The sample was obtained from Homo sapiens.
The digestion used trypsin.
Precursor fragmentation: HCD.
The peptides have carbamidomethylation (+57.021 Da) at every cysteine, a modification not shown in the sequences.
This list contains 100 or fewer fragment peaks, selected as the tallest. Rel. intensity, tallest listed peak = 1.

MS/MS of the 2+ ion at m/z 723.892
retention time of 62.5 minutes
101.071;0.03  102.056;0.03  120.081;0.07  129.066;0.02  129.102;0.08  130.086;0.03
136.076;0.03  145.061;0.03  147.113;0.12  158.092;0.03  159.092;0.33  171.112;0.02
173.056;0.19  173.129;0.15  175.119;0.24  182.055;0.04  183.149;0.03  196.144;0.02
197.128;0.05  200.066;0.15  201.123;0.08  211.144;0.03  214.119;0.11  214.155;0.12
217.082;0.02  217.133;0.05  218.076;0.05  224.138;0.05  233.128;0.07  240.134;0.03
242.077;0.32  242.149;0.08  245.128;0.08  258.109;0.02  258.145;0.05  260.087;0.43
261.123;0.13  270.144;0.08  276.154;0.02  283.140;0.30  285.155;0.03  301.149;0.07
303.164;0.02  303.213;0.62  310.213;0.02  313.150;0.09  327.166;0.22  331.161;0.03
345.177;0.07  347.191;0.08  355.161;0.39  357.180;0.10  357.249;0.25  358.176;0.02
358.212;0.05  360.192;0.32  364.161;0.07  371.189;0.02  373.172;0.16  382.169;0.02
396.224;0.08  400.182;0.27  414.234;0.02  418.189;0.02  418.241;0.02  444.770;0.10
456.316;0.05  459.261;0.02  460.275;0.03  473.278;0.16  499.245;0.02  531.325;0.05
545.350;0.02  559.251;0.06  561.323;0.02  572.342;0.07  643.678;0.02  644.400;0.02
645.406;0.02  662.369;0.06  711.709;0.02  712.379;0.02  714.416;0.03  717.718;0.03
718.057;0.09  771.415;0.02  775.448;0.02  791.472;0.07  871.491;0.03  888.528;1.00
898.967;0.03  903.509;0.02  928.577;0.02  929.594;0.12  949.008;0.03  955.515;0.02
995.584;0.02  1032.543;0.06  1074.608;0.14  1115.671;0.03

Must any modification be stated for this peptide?
Yes, it is modified: carbamylation on the N-terminus.

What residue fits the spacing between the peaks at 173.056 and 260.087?
Measured gap 87.031 versus residue mass 87.032: a match to serine (S).

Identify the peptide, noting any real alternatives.
- [Carbamyl]-ESLWPFLIDKR (0.99)

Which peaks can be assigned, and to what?
175.119: y1, 303.213: y2, 418.241: y3, 531.325: y4, 791.472: y6, 888.528: y7, 444.770: y7^2, 1074.608: y8, 173.056: b1, 260.087: b2, 373.172: b3, 559.251: b4, 158.092: y1-NH3, 242.077: b2-H2O, 355.161: b3-H2O, 145.061: a1, 345.177: a3, 173.129: int(SL-CO), 201.123: int(SL), 217.133: int(PF-CO), 245.128: int(PF), 358.212: int(PFL), 714.416: int(PFLIDK), 102.056: imm(E), 120.081: imm(F), 159.092: imm(W)